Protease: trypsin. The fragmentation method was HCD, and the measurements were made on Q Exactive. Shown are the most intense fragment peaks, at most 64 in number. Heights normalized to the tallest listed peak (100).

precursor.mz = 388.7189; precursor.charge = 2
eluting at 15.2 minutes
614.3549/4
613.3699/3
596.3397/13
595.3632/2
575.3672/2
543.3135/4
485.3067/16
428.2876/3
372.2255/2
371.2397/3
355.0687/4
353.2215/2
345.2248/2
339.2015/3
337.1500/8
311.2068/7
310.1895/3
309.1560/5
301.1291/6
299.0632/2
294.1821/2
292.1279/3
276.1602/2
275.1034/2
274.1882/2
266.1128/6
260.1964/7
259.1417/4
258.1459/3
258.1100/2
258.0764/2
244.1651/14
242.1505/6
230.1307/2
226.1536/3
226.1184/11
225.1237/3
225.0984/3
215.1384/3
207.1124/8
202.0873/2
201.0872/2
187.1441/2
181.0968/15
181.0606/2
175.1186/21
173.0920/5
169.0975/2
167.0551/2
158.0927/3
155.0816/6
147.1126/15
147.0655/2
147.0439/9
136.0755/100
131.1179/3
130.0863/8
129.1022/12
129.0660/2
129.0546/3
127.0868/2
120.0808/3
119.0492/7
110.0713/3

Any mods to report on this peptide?
No modification to report.

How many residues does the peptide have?
Length: 7 residues.

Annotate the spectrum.
147.11 -> y1, 260.20 -> y2, 428.29 -> y4, 485.31 -> y5, 613.37 -> y6, 292.13 -> b2, 129.10 -> y1-H2O, 130.09 -> y1-NH3, 596.34 -> y6-NH3, 275.10 -> b2-NH3, 127.09 -> internal-GP-CO, 155.08 -> internal-GP, 169.10 -> internal-PA, 226.12 -> internal-GPA, 339.20 -> internal-GPAL, 136.08 -> immonium Y

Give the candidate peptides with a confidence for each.
YQGPALK, confident, 98%

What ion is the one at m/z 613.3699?
The peak at m/z 613.3699 is assigned to y6, which represents the last 6 residues (QGPALK), charge 1+.

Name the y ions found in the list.
y1, y2, y4, y5 and y6.

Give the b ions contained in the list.
b2.